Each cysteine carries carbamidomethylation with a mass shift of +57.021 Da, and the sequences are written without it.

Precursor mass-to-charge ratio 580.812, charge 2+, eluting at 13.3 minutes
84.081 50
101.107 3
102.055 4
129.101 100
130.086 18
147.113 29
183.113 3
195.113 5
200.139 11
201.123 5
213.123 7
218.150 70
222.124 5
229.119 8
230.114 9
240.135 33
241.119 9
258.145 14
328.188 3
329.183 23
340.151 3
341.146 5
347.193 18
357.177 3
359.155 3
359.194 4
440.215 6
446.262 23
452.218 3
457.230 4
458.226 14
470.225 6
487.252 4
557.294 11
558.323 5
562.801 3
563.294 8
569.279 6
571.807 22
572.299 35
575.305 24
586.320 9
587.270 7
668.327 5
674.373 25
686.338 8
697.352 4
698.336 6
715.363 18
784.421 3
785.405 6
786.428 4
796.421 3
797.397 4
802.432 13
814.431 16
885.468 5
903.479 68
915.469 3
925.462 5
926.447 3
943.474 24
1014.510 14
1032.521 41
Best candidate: KETQVEVEAK
Reliability: very high, 99%
PTMs: none
Elemental formula: C49H85N13O19
Matched intensity: 92%
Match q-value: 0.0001
Source protein: ATP synthase subunit b', chloroplastic (KIW84_020201, A0A9D5B718)
Neutral mass: 1159.609 Da
Residues whose order the peaks leave open: none
Peak labels:
84.08 → K-NH3 immonium
101.11 → a1
102.06 → E immonium
129.10 → y1-H2O
130.09 → y1-NH3
147.11 → y1
200.14 → y2-H2O
201.12 → y2-NH3
218.15 → y2
229.12 → internal VE
230.11 → internal TQ
240.14 → b2-H2O
241.12 → b2-NH3
258.15 → b2
328.19 → internal VEV
329.18 → y3-H2O
341.15 → internal ETQ-H2O
347.19 → y3
357.18 → internal QVE
359.16 → internal ETQ
359.19 → b3
446.26 → y4
457.23 → internal VEVE
458.23 → internal ETQV
470.23 → b4-NH3
487.25 → b4
557.29 → y5-H2O
558.32 → a5
571.81 → precursor-H2O++
572.30 → precursor-NH3++
575.31 → y5
586.32 → b5
674.37 → y6
697.35 → b6-H2O
698.34 → b6-NH3
715.36 → b6
784.42 → y7-H2O
785.41 → y7-NH3
796.42 → b7-H2O
797.40 → b7-NH3
802.43 → y7
814.43 → b7
885.47 → y8-H2O
903.48 → y8
925.46 → b8-H2O
926.45 → b8-NH3
943.47 → b8
1014.51 → b9
1032.52 → y9

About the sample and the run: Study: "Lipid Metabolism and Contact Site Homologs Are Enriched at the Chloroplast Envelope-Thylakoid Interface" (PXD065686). Species of origin: Lathyrus oleraceus. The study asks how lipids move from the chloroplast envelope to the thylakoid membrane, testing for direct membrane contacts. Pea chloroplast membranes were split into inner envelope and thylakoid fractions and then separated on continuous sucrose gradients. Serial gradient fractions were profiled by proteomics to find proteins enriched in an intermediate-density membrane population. enzyme=trypsin. Acquisition instrument: Orbitrap Eclipse.